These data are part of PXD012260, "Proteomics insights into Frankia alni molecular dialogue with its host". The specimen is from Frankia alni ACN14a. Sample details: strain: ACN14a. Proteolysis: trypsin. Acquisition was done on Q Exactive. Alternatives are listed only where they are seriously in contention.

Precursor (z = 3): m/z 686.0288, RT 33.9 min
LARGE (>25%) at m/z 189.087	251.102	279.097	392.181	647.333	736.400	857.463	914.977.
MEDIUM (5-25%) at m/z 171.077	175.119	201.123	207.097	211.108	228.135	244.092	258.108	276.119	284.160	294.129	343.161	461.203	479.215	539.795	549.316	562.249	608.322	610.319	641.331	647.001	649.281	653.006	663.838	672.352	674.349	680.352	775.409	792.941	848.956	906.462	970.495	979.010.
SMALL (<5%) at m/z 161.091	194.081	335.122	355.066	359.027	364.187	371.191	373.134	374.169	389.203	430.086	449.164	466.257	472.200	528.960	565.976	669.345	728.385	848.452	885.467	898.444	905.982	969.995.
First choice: VQDELKQHFRPEFLNR
Estimated confidence: 99%
Competing matches: none found
Modified residues: none | Explained intensity: 46% | Bond coverage: 12 of 15 | Neutral mass: 2055.065 Da | Order not fixed by the main ion series: P11-E12, F13-N15
Peak assignments: 175.119 is y1, 211.108 is b2-NH3, 228.135 is b2, 244.092 is int. QD, 343.161 is b3, 373.134 is int. QDE, 374.169 is int. PEF, 466.257 is y7^2, 472.200 is b4, 539.795 is y8^2, 549.316 is y4, 608.322 is y9^2, 610.319 is y14^3, 653.006 is y15^3, 663.838 is y10-NH3^2, 672.352 is y10^2, 680.352 is p-NH3^3, 736.400 is y11^2, 775.409 is y6, 792.941 is y12^2, 848.452 is y13-H2O^2, 848.956 is y13-NH3^2, 857.463 is y13^2, 906.462 is y14-NH3^2, 914.977 is y14^2, 969.995 is y15-H2O^2, 970.495 is y15-NH3^2, 979.010 is y15^2